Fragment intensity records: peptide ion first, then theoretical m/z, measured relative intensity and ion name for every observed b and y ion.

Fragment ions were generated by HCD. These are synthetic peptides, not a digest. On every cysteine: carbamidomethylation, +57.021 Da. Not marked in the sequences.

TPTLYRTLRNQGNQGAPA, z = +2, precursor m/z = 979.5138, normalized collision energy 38
187.11/100 y2, 199.11/15 b2, 258.14/8 y3, 413.24/5 b4,
551.82/3 b9^2+, 576.30/2 b5, 608.84/2 b10^2+, 691.87/2 y13^2+,
732.40/6 b6, 758.40/7 b13^2+, 773.40/4 y14^2+, 829.94/4 y15^2+,
833.45/4 b7, 850.95/21 b15^2+, 880.46/3 y16^2+, 886.46/7 b16^2+,
928.99/11 y17^2+, 934.99/3 b17^2+, 1012.49/5 y10, 1102.64/2 b9,
1125.58/8 y11, 1226.62/13 y12

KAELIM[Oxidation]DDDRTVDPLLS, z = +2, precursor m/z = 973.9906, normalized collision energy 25
200.14/3 b2, 219.13/4 y2, 329.18/6 b3, 429.27/51 y4,
442.27/8 b4, 544.30/5 y5, 555.35/12 b5, 759.86/64 b13^2+,
808.39/8 b14^2+, 817.41/4 b7, 864.93/54 b15^2+, 900.51/5 y8,
909.94/1 y16^2+, 921.47/100 b16^2+, 932.44/6 b8, 1015.54/6 y9,
1047.47/3 b9, 1130.57/3 y10, 1245.60/3 y11, 1392.63/4 y12,
1403.68/2 b12, 1518.71/4 b13

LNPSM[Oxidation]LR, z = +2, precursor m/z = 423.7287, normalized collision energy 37
175.12/56 y1, 228.13/36 b2, 288.20/28 y2, 310.17/52 y5^2+,
435.24/16 y3, 522.27/84 y4, 619.32/100 y5, 733.37/4 y6

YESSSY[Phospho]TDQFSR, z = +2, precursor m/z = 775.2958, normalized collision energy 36
175.12/46 y1, 262.15/38 y2, 293.11/85 b2, 380.15/18 b3,
409.22/50 y3, 537.28/100 y4, 652.30/39 y5, 753.35/89 y6,
996.38/50 y7, 1083.41/73 y8, 1170.45/57 y9, 1257.48/87 y10

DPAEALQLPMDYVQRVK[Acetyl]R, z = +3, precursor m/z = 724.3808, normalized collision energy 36
175.12/20 y1, 213.09/38 b2, 284.12/46 b3, 413.17/24 b4,
444.29/3 y3, 484.20/20 b5, 495.80/78 y7^2+, 553.31/3 y8^2+,
597.29/12 b6, 667.36/100 y10^2+, 723.90/50 y11^2+, 787.93/52 y12^2+,
844.47/67 y13^2+, 879.99/83 y14^2+, 944.51/47 y15^2+, 980.03/28 y16^2+,
990.58/6 y7, 1333.70/13 y10

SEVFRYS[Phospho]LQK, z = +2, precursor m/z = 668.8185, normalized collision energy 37
147.11/66 y1, 217.08/100 b2, 275.17/11 y2, 316.15/18 b3,
619.32/27 b5

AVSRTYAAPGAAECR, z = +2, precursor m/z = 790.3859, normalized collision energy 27
171.11/4 b2, 175.12/23 y1, 335.15/100 y2, 414.25/22 b4,
515.29/7 b5, 535.23/7 y4, 558.79/3 b12^2+, 661.82/5 y12^2+,
678.36/5 b6, 703.33/4 b14^2+, 705.33/9 y13^2+, 749.39/12 b7,
760.34/61 y7, 820.43/51 b8, 831.38/23 y8, 902.41/18 y9,
974.51/3 b10, 1045.54/10 b11, 1065.48/13 y10, 1116.58/11 b12,
1166.53/19 y11, 1245.62/63 b13, 1405.65/9 b14

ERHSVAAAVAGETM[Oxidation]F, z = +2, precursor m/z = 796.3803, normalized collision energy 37
166.09/5 y1, 286.15/13 b2, 313.12/57 y2, 376.20/49 b7^2+,
411.71/100 b8^2+, 414.17/29 y3, 423.21/7 b3, 461.25/35 b9^2+,
496.77/15 b10^2+, 510.24/7 b4, 525.28/14 b11^2+, 609.31/19 b5,
680.35/21 b6, 751.38/31 b7, 822.42/83 b8, 921.49/53 b9,
992.53/38 b10, 1049.55/29 b11, 1178.59/43 b12